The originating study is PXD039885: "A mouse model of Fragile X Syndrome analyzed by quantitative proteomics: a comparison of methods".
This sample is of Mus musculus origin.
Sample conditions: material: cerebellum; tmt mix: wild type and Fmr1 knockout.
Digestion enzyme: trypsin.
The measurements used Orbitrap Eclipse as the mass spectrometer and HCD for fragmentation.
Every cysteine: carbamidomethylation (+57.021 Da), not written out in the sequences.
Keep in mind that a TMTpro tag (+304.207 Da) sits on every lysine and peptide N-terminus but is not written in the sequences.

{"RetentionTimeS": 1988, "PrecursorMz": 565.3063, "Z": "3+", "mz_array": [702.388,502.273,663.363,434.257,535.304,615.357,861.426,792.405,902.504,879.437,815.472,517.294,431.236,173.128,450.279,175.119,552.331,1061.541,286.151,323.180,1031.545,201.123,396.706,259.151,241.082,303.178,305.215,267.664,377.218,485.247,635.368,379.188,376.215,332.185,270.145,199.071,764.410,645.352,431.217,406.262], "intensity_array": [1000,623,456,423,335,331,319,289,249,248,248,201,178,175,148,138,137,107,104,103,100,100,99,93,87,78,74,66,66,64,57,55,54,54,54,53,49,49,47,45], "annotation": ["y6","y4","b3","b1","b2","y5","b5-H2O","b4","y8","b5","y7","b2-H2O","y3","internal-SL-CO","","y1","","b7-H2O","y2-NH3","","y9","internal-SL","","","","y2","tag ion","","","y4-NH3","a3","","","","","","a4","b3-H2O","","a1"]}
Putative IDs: {"ETQESLSLAQQR": 0.99}
Modifications: only the fixed ones
Calculated monoisotopic mass: 1692.8967 Da
Error: +0.2 ppm
Matched intensity: 84%
Bonds covered: 11 of 11
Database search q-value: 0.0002
Source protein: Liprin-alpha-2 (Ppfia2, Q8BSS9)
Location: 51-62
Neutral mass: 1692.897 Da